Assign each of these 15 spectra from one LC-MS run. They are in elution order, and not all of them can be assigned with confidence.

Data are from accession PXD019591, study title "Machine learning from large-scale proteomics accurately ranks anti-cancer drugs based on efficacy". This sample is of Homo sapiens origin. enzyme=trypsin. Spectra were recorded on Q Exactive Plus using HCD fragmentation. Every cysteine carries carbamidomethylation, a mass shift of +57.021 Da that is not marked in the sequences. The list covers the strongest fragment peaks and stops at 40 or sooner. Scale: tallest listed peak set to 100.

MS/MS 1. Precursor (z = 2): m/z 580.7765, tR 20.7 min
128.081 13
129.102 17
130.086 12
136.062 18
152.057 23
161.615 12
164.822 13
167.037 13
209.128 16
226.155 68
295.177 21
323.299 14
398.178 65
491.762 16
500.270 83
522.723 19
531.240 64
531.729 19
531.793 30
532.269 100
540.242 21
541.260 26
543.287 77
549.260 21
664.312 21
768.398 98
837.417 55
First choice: KPS(ph)PQPSSPR (0.90)
PTMs: phosphorylation on S3
Molecular formula: C46H78N15O18P
Theoretical neutral mass: 1159.5387 Da
Protein's organism: Homo sapiens
Precursor neutral mass: 1159.538 Da
Marked peaks: 209.128 (b2-NH3), 226.155 (b2), 295.177 (b3-H3PO4), 531.793 (prec-H3PO4^2), 543.287 (y5), 768.398 (y7), 837.417 (y8-H3PO4)

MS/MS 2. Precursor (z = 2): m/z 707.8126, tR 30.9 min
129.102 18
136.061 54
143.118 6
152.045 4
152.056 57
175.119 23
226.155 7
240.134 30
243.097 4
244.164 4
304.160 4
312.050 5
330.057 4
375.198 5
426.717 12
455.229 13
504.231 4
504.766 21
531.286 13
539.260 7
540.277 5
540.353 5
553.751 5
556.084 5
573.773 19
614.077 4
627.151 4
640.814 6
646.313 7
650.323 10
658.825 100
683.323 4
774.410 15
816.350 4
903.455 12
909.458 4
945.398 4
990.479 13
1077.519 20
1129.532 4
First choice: GLS(ph)SSEKDNIER (0.99)
PTMs: phosphorylation on S3
Molecular formula: C53H92N17O26P
Theoretical neutral mass: 1413.6137 Da
Protein's organism: Homo sapiens
Precursor neutral mass: 1413.611 Da
Marked peaks: 143.118 (a2), 175.119 (y1), 240.134 (b3-H3PO4), 304.160 (y2), 531.286 (y4), 539.260 (y9^2), 573.773 (y10-H3PO4^2), 646.313 (y5), 658.825 (prec-H3PO4^2), 774.410 (y6), 903.455 (y7), 990.479 (y8), 1077.519 (y9)

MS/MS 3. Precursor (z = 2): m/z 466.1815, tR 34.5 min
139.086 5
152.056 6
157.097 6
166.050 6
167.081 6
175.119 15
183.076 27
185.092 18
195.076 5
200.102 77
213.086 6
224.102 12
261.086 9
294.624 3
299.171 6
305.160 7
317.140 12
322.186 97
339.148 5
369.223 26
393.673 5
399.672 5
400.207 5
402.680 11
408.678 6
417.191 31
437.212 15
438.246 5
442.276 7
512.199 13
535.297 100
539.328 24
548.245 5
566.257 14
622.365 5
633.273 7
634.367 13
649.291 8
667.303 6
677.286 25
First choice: S(ph)PTEDFR (0.98)
PTMs: phosphorylation on S1
Molecular formula: C36H55N10O17P
Theoretical neutral mass: 930.3484 Da
Protein's organism: Homo sapiens
Precursor neutral mass: 930.348 Da
Marked peaks: 167.081 (b2-H3PO4), 175.119 (y1), 305.160 (y2-NH3), 322.186 (y2), 417.191 (prec-H3PO4^2), 437.212 (y3), 512.199 (b5-H3PO4), 548.245 (y4-H2O), 566.257 (y4), 649.291 (y5-H2O), 667.303 (y5)

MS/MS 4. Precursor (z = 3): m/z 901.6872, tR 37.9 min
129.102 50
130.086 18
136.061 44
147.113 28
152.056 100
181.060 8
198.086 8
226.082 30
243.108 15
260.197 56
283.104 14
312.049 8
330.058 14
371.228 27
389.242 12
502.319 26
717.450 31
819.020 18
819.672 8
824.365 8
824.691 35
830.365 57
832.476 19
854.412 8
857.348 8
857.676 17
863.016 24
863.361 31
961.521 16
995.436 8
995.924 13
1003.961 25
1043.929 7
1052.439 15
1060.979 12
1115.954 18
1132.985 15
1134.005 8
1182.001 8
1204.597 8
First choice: QNGSNDS(ph)DRYS(ph)DNEEDSKIELK (0.70) / QNGS(ph)NDSDRYS(ph)DNEEDSKIELK (0.15) / QNGSNDS(ph)DRY(ph)SDNEEDSKIELK (0.05)
The peaks do not settle the modification site.
Protein's organism: Homo sapiens
Precursor neutral mass: 2702.040 Da
Marked peaks, assuming the first: 129.102 (y1-H2O), 130.086 (y1-NH3), 147.113 (y1), 226.082 (b2-NH3), 243.108 (b2), 260.197 (y2), 283.104 (b3-NH3), 371.228 (y3-H2O), 389.242 (y3), 502.319 (y4), 717.450 (y6), 832.476 (y7), 854.412 (y14-H3PO4^2), 961.521 (y8), 995.436 (y16-H3PO4^2), 1204.597 (y10)

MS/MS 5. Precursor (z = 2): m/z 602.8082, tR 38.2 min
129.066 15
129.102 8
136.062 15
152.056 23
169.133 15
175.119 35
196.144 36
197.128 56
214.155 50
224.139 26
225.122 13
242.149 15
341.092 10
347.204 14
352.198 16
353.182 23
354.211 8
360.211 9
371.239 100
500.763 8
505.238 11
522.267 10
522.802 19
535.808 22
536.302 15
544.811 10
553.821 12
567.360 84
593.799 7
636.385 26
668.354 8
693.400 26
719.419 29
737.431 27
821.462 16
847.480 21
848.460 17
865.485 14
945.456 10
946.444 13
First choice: QIQTS(ph)PVPVR (0.99)
PTMs: phosphorylation on S5
Molecular formula: C49H86N15O18P
Theoretical neutral mass: 1203.6013 Da
Protein's organism: Homo sapiens
Precursor neutral mass: 1203.602 Da
Marked peaks: 169.133 (int PV-CO), 175.119 (y1), 197.128 (int PV), 214.155 (a2), 224.139 (b2-H2O), 225.122 (b2-NH3), 242.149 (b2), 352.198 (b3-H2O), 353.182 (b3-NH3), 354.211 (y3-NH3), 371.239 (y3), 553.821 (prec-H3PO4^2), 567.360 (y5), 593.799 (prec-H2O^2), 636.385 (y6-H3PO4), 737.431 (y7-H3PO4), 865.485 (y8-H3PO4), 945.456 (y8-H2O), 946.444 (y8-NH3)

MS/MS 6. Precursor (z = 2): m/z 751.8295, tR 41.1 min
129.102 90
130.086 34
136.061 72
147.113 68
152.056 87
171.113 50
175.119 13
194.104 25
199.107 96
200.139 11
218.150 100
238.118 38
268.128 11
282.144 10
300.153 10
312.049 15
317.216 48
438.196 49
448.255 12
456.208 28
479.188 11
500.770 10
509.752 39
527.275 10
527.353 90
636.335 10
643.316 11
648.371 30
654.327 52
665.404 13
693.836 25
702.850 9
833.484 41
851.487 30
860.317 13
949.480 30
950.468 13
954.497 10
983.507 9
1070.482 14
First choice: TPTSS(ph)PASS(ph)PLVAK (0.65) / TPTSS(ph)PAS(ph)SPLVAK (0.20) / TPTS(ph)SPASS(ph)PLVAK (0.10)
The peaks do not settle the modification site.
Protein's organism: Homo sapiens
Precursor neutral mass: 1501.644 Da
Marked peaks, assuming the first: 129.102 (y1-H2O), 130.086 (y1-NH3), 147.113 (y1), 171.113 (a2), 199.107 (b2), 200.139 (y2-H2O), 218.150 (y2), 282.144 (b3-H2O), 300.153 (b3), 317.216 (y3), 456.208 (b5-H3PO4), 509.752 (y10-H3PO4^2), 527.353 (y5), 702.850 (prec-H3PO4^2), 851.487 (y9-H3PO4), 949.480 (y9)

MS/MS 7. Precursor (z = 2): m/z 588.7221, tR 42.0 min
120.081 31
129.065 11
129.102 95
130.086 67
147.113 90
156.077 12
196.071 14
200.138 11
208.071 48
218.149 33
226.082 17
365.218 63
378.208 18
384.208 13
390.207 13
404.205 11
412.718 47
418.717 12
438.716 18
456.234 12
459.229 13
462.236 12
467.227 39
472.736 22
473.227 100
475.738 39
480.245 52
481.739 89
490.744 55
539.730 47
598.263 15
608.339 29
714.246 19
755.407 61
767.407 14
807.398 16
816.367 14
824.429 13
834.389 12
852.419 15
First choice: S(ph)SS(ph)FKDFAK (0.85) / SS(ph)S(ph)FKDFAK (0.10)
The peaks do not settle the modification site.
PTMs: phosphorylation on S1 and phosphorylation on S3
Molecular formula: C46H71N11O21P2
Theoretical neutral mass: 1175.4301 Da
Protein's organism: Homo sapiens
Precursor neutral mass: 1175.430 Da
Marked peaks, assuming the first: 120.081 (Imm-F), 129.102 (y1-H2O), 130.086 (y1-NH3), 147.113 (y1), 200.138 (y2-H2O), 218.149 (y2), 365.218 (y3), 378.208 (y6^2), 412.718 (y7-H3PO4^2), 456.234 (y8-H3PO4^2), 462.236 (y4-H2O), 480.245 (y4), 539.730 (prec-H3PO4^2), 608.339 (y5), 714.246 (b6-H3PO4), 755.407 (y6), 824.429 (y7-H3PO4)

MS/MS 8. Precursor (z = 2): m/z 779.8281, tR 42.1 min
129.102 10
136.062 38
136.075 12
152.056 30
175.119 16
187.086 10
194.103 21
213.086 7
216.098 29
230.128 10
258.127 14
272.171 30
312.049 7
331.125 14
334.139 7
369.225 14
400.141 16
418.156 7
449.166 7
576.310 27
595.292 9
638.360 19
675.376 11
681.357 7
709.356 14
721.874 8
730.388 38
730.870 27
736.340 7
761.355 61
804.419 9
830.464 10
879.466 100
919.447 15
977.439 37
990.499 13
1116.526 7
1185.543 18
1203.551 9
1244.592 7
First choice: AWSS(ph)QDEVSTNVR (0.75) / AWS(ph)SQDEVSTNVR (0.25)
The peaks do not settle the modification site.
Protein's organism: Homo sapiens
Precursor neutral mass: 1557.642 Da
Marked peaks, assuming the first: 175.119 (y1), 230.128 (a2), 258.127 (b2), 576.310 (y5), 675.376 (y6), 804.419 (y7), 919.447 (y8), 1116.526 (y10-H3PO4), 1203.551 (y11-H3PO4)

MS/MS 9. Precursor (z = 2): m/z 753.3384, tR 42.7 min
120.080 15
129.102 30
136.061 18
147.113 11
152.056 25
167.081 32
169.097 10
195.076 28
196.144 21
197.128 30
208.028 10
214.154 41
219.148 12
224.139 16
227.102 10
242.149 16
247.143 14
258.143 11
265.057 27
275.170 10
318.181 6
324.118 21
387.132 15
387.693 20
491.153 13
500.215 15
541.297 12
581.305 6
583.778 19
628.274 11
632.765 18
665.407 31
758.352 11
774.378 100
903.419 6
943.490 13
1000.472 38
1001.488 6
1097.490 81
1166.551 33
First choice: QLPS(ph)PEPCEIQK (0.99)
PTMs: phosphorylation on S4
Molecular formula: C61H101N16O24PS
Theoretical neutral mass: 1504.6633 Da
Protein's organism: Homo sapiens
Precursor neutral mass: 1504.662 Da
Marked peaks: 129.102 (y1-H2O), 147.113 (y1), 214.154 (a2), 224.139 (b2-H2O), 242.149 (b2), 258.143 (y2-NH3), 275.170 (y2), 387.132 (int EPC), 387.693 (y6^2), 491.153 (int PS(ph)PE), 500.215 (int PCEI), 583.778 (y10-H3PO4^2), 628.274 (int PCEIQ), 632.765 (y10^2), 774.378 (y6), 903.419 (y7), 1000.472 (y8), 1166.551 (y10-H3PO4)

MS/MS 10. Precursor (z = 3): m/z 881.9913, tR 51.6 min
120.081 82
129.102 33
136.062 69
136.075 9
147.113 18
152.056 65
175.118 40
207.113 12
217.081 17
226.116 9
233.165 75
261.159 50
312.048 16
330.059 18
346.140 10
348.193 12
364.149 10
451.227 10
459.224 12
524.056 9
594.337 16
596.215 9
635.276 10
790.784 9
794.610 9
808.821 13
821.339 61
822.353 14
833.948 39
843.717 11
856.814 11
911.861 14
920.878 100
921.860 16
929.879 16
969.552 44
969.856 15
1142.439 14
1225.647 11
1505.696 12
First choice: IFSEMPEGESAQHS(ph)DGES(ph)DFER (0.80) / IFSEMPEGES(ph)AQHSDGES(ph)DFER (0.10)
The peaks do not settle the modification site.
Protein's organism: Homo sapiens
Precursor neutral mass: 2642.952 Da
Marked peaks, assuming the first: 120.081 (Imm-F), 175.118 (y1), 226.116 (y3^2), 233.165 (a2), 261.159 (b2), 346.140 (int FSE-H2O), 348.193 (b3), 364.149 (int FSE), 451.227 (y3), 459.224 (b4-H2O), 635.276 (y5-H3PO4), 821.339 (y7-H3PO4), 856.814 (y15-H3PO4^2), 969.856 (y17-H3PO4^2)

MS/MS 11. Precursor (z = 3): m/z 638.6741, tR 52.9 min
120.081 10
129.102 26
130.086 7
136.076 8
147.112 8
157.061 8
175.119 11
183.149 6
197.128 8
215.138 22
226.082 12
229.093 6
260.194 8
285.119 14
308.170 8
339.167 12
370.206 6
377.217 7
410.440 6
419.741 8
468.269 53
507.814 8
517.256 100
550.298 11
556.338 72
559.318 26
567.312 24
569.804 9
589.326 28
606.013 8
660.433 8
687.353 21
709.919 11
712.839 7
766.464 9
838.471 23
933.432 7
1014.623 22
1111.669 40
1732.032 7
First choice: SS(ph)QLVAHPPGTVITSVIK (0.60) / S(ph)SQLVAHPPGTVITSVIK (0.30)
The peaks do not settle the modification site.
Protein's organism: Homo sapiens
Precursor neutral mass: 1913.000 Da
Marked peaks, assuming the first: 129.102 (y1-H2O), 130.086 (y1-NH3), 147.112 (y1), 157.061 (b2-H3PO4), 215.138 (y4-NH3^2), 260.194 (y2), 285.119 (b3-H3PO4), 308.170 (int VAH), 507.814 (y10^2), 556.338 (y11^2), 606.013 (prec-H3PO4^3), 660.433 (y6), 709.919 (y14^2), 766.464 (y15^2), 1014.623 (y10), 1111.669 (y11)

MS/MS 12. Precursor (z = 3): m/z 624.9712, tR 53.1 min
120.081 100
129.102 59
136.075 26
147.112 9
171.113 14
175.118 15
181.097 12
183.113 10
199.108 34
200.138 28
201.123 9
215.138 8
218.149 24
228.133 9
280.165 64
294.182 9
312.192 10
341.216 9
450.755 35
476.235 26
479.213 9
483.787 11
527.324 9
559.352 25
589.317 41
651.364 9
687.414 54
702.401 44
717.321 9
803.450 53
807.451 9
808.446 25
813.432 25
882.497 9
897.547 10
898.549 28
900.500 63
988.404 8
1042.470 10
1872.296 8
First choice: VSKNS(ph)ETFPTILEEAK (0.40) / VS(ph)KNSETFPTILEEAK (0.30) / VSKNSET(ph)FPTILEEAK (0.20)
The peaks do not settle the modification site.
Protein's organism: Homo sapiens
Precursor neutral mass: 1871.892 Da
Marked peaks, assuming the first: 120.081 (Imm-F), 129.102 (y1-H2O), 147.112 (y1), 171.113 (int PT-CO), 181.097 (int PT-H2O), 199.108 (int PT), 200.138 (y2-H2O), 201.123 (y2-NH3), 215.138 (int TI), 218.149 (y2), 294.182 (int PTI-H2O), 312.192 (int PTI), 450.755 (y8^2), 476.235 (y4), 589.317 (y5), 702.401 (y6), 803.450 (y7), 882.497 (y8-H2O), 900.500 (y8)

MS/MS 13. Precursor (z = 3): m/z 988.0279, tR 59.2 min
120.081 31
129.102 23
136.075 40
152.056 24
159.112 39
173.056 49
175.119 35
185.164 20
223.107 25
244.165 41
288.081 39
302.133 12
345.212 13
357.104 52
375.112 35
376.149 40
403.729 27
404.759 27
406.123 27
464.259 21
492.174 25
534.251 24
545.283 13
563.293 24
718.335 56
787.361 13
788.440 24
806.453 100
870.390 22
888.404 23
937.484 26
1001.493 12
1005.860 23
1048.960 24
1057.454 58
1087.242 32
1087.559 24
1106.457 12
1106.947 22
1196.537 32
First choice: DGDSYDPYDFS(ph)DT(ph)EEEMPQVHTPK (0.35) / DGDSYDPY(ph)DFS(ph)DTEEEMPQVHTPK (0.30) / DGDSYDPY(ph)DFSDT(ph)EEEMPQVHTPK (0.20)
The peaks do not settle the modification site.
Protein's organism: Homo sapiens
Precursor neutral mass: 2961.062 Da
Marked peaks, assuming the first: 120.081 (Imm-F), 129.102 (y1-H2O), 136.075 (Imm-Y), 173.056 (b2), 244.165 (y2), 288.081 (b3), 345.212 (y3), 357.104 (b4-H2O), 375.112 (b4), 376.149 (int YDP), 403.729 (y7^2), 464.259 (y4-H2O), 563.293 (int PQVHT), 788.440 (y7-H2O), 806.453 (y7), 937.484 (y8), 1106.457 (y18-H3PO4^2)

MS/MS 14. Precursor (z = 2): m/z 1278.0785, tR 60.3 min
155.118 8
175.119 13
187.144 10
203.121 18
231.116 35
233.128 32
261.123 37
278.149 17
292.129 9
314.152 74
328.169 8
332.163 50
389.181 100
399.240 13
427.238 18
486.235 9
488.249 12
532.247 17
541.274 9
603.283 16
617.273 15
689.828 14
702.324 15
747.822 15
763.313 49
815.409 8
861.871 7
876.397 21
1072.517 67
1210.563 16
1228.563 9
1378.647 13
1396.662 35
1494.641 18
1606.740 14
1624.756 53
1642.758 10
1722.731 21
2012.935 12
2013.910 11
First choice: VMTIPYQPMPASS(ph)PVICAGGQDR (0.90) / VMTIPYQPMPAS(ph)SPVICAGGQDR (0.10)
The peaks do not settle the modification site.
PTMs: phosphorylation on S13
Molecular formula: C106H172N29O36PS3
Theoretical neutral mass: 2554.1420 Da
Protein's organism: Homo sapiens
Precursor neutral mass: 2554.142 Da
Marked peaks, assuming the first: 175.119 (y1), 203.121 (a2), 231.116 (b2), 233.128 (int PY-CO), 261.123 (int PY), 292.129 (int YQ), 314.152 (b3-H2O), 332.163 (b3), 389.181 (int PYQ), 427.238 (b4-H2O), 486.235 (int PYQP), 532.247 (y5), 603.283 (y6), 617.273 (int PYQPM), 747.822 (y14^2), 763.313 (y7), 815.409 (b7-H2O), 861.871 (y16^2), 876.397 (y8), 1072.517 (y10), 1396.662 (y14-H3PO4), 1494.641 (y14), 1624.756 (y16-H3PO4), 1722.731 (y16), 2012.935 (y19-H3PO4)

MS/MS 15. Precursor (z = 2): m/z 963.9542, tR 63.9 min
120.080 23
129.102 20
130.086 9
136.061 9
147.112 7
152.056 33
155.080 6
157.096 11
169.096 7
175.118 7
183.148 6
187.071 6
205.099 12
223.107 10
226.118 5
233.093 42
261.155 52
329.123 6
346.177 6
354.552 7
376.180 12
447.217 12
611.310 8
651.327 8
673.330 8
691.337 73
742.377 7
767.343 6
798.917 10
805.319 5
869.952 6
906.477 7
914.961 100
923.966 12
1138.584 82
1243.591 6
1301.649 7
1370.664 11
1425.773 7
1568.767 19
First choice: TMIIS(ph)PERLDPFADGGK (0.99)
PTMs: phosphorylation on S5
Molecular formula: C81H132N21O29PS
Theoretical neutral mass: 1925.8958 Da
Protein's organism: Homo sapiens
Precursor neutral mass: 1925.894 Da
Marked peaks: 120.080 (Imm-F), 129.102 (y1-H2O), 130.086 (y1-NH3), 147.112 (y1), 187.071 (int AD), 205.099 (a2), 233.093 (b2), 261.155 (y3), 346.177 (b3), 376.180 (y4), 447.217 (y5), 611.310 (int PERLD), 651.327 (y12^2), 673.330 (y7-H2O), 691.337 (y7), 742.377 (y14-H3PO4^2), 798.917 (y15-H3PO4^2), 914.961 (prec-H3PO4^2), 1138.584 (b10-H3PO4), 1301.649 (y12), 1370.664 (y13-H3PO4), 1568.767 (b14-H3PO4)